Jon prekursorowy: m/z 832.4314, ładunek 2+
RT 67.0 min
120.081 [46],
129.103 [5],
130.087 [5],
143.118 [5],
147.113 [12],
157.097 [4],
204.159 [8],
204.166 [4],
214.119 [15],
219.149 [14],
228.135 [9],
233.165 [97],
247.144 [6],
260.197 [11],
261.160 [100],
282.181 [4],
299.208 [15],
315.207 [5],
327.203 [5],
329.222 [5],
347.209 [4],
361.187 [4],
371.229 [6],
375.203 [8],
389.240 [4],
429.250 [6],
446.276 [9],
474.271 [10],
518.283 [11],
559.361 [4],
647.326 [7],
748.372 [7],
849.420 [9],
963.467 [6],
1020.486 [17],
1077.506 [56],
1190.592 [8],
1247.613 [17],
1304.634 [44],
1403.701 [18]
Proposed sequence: IFVGGLGGNTTEEELK
Conf.: 99%
Formula: C73H118N18O26; Precursor mass error: +1.1 ppm; Intensity explained: 89%; Bonds covered: 14 of 15; Precursor neutral mass: 1662.848 Da; Residues the ladder does not order: I1-F2
Peak identities:
Imm-F: 120.08
y1-H2O: 129.10
y1-NH3: 130.09
y1: 147.11
int(VG): 157.10
int(VGG): 214.12
int(FV-CO): 219.15
int(GGL): 228.14
a2: 233.17
int(FV): 247.14
y2: 260.20
b2: 261.16
int(VGGL): 327.20
int(FVGG): 361.19
y3-H2O: 371.23
y3: 389.24
a5: 446.28
b5: 474.27
y4: 518.28
y5: 647.33
y6: 748.37
y7: 849.42
y8: 963.47
y9: 1020.49
y10: 1077.51
y11: 1190.59
y12: 1247.61
y13: 1304.63
y14: 1403.70

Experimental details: The digesting enzyme was trypsin. MS used: Q Exactive.